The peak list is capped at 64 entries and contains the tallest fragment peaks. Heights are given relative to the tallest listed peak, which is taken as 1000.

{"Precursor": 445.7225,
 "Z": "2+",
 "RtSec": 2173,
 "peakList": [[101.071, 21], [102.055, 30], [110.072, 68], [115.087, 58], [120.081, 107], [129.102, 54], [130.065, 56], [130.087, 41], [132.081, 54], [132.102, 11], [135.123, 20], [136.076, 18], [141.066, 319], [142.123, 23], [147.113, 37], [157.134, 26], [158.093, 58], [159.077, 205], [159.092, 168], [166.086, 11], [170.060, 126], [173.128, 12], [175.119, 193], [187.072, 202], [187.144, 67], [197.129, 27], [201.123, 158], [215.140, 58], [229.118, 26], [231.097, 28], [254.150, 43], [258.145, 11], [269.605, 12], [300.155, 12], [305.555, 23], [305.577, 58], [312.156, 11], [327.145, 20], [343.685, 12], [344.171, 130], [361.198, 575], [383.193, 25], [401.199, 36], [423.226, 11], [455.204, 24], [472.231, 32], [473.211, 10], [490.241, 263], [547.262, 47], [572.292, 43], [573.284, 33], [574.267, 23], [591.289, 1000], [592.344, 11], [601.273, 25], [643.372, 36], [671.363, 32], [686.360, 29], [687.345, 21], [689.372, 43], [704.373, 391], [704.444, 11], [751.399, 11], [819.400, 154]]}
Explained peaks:
- 175.119: y1+
- 361.198: y2+
- 490.241: y3+
- 591.289: y4+
- 704.373: y5+
- 819.400: y6+
- 187.072: b2+
- 300.155: b3+
- 401.199: b4+
- 158.093: y1-NH3+
- 344.171: y2-NH3+
- 472.231: y3-H2O+
- 473.211: y3-NH3+
- 573.284: y4-H2O+
- 574.267: y4-NH3+
- 686.360: y5-H2O+
- 687.345: y5-NH3+
- 343.685: y5-H2O++
- 383.193: b4-H2O+
- 159.077: a2+
- 187.144: internal-IT-CO
- 197.129: internal-IT-H2O
- 201.123: internal-DI-CO
- 215.140: internal-IT
- 229.118: internal-DI
- 231.097: internal-TE
- 102.055: Imm-E
- 159.092: Imm-W
Peptide candidates:
1) ADITEWR, probability 0.99
Mods: none
Chemical formula: C39H59N11O13
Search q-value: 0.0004
Protein: Melanotransferrin (Meltf, Q9R0R1)
Location: 263-269

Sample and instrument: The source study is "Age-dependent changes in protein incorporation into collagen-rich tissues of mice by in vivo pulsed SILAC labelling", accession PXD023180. Organism(s): Mus musculus. Sample conditions: treatment: pulsed SILAC heavy lysine diet. Enzyme used for proteolysis: trypsin. For these spectra the fragmentation method was HCD.